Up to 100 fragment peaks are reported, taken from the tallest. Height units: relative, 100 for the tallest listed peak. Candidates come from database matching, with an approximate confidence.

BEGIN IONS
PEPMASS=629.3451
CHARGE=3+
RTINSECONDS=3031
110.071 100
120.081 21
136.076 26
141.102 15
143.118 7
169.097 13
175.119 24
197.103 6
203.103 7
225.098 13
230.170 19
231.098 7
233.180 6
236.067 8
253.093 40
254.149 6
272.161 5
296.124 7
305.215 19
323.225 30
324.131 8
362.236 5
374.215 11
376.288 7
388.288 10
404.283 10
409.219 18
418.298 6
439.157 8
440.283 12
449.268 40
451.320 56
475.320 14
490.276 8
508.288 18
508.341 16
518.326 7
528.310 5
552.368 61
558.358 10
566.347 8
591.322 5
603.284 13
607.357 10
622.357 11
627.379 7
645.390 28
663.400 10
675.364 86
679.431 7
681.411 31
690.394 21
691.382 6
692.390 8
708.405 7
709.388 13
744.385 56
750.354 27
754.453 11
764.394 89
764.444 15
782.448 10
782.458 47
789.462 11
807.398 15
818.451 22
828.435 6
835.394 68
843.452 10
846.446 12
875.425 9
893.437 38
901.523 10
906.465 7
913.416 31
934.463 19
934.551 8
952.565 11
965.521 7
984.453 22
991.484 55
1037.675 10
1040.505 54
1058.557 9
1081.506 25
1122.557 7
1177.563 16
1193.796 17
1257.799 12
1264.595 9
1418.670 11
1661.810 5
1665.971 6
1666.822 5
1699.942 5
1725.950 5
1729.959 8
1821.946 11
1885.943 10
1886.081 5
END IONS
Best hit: [TMTpro]-GSPEC[Carbamidomethyl]VGLTETK[TMTpro]
Match probability: 99%
Also possible: none
Theoretical neutral mass: 1885.0112 Da
Mass error: +1.2 ppm
Bonds covered: 10 of 11
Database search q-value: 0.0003
From protein: Stromal interaction molecule 2 (Stim2, A0A8I6A6S4)
Observed mass: 1885.013 Da
Assignments:
254.149 internal GLT-H2O
272.161 internal GLT
305.215 cleaved tag
362.236 b1
449.268 b2
451.320 y1
518.326 a3
528.310 b3-H2O
552.368 y2
663.400 y3-H2O
675.364 b4
681.411 y3
764.444 y4-H2O
782.458 y4
807.398 a5
835.394 b5
906.465 a6
934.463 b6
934.551 y6-H2O
952.565 y6
991.484 b7
Another precursor seems to contribute: [TMTpro]-VAM[Oxidation]SHFEPSEYIR (3+), giving y1 175.119, b2 475.320, b3 622.357, b4 709.388, y6 764.394, b5 846.446, y7 893.437, y8 1040.505, b7 1122.557, y9 1177.563, y10 1264.595

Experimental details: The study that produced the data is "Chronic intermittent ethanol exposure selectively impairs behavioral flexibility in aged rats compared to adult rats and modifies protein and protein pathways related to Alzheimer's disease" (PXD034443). The sample under study is from Rattus norvegicus. Recorded for this sample: material: hippocampus; time: young adult (8 weeks old at start); tmt mix: ethanol gavage and water gavage rats; fraction: 21. Protein cleavage by trypsin. Analysis was carried out on Q Exactive HF.